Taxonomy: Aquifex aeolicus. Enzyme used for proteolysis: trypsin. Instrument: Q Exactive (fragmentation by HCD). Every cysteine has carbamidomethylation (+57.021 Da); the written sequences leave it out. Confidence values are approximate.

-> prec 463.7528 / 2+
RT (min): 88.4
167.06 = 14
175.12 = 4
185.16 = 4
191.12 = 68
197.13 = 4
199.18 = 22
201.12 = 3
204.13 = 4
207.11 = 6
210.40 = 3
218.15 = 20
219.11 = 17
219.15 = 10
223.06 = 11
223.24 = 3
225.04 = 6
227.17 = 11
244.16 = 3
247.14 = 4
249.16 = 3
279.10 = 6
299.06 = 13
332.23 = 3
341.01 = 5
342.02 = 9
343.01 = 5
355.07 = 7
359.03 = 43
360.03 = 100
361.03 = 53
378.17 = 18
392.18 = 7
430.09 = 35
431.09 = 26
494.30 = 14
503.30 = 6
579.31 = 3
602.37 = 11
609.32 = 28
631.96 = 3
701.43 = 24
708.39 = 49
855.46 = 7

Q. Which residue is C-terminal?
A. K, lysine.

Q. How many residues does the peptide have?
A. 8 residues.

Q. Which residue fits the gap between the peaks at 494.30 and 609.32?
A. The separation is 115.02, consistent with aspartate (D) at residue mass 115.03.

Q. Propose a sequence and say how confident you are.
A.
1. AFVDYLAK (almost certain)

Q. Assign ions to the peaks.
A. 191.12 a2; 708.39 y6; 609.32 y5; 218.15 y2; 378.17 VDY internal; 219.11 b2; 494.30 y4; 392.18 DYL internal; 855.46 y7; 201.12 y2-NH3

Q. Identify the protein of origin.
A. Uncharacterized protein aq_616 (aq_616, O66868), residues 97 to 104.